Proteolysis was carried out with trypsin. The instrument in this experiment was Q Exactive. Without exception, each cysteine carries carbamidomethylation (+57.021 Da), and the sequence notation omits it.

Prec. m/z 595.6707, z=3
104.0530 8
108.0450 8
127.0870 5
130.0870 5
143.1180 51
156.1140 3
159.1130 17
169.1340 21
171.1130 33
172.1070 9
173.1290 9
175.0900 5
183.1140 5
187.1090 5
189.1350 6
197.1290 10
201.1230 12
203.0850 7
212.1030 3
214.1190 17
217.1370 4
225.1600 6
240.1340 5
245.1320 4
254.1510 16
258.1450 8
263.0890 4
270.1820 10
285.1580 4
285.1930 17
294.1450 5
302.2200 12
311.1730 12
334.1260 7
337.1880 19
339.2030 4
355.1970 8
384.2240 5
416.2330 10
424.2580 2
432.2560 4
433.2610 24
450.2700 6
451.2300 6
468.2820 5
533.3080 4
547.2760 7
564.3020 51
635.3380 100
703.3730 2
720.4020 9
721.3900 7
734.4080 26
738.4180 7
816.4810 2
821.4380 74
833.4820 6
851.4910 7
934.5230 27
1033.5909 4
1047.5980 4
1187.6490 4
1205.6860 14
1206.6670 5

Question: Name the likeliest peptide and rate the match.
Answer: GIVNPVGTILSVAMMLR[+14.0157] - 90%

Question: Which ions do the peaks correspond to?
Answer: 189.1350 [y1], 302.2200 [y2], 433.2610 [y3], 217.1370 [y3^2], 564.3020 [y4], 635.3380 [y5], 734.4080 [y6], 821.4380 [y7], 934.5230 [y8], 1047.5980 [y9], 1205.6860 [y11], 171.1130 [b2], 270.1820 [b3], 384.2240 [b4], 738.4180 [b8], 851.4910 [b9], 172.1070 [y1-NH3], 285.1930 [y2-NH3], 416.2330 [y3-NH3], 547.2760 [y4-NH3], 720.4020 [b8-H2O], 721.3900 [b8-NH3], 833.4820 [b9-H2O], 143.1180 [a2], 159.1130 [int. SV-CO], 169.1340 [int. PV-CO], 173.1290 [int. LS-CO], 175.0900 [int. AM-CO], 183.1140 [int. LS-H2O], 187.1090 [int. SV], 197.1290 [int. PV], 201.1230 [int. LS], 203.0850 [int. AM], 212.1030 [int. NP], 214.1190 [int. VN], 240.1340 [int. VGT-H2O], 245.1320 [int. ML], 254.1510 [int. PVG], 258.1450 [int. VGT], 263.0890 [int. MM], 311.1730 [int. VNP], 334.1260 [int. AMM], 355.1970 [int. PVGT], 424.2580 [int. IVNP], 468.2820 [int. PVGTI], 104.0530 [immonium M]

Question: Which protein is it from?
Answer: 3-isopropylmalate dehydrogenase (leu-1, P34738), residues 300 to 316.

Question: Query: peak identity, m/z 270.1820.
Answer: At m/z 270.1820: b3, corresponding to the first 3 residues (GIV), charge 1+.

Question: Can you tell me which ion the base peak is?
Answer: mz=635.3380; ion=y5; description=the last 5 residues (AMMLR), charge 1+

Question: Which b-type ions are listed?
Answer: b2, b3, b4, b8 and b9.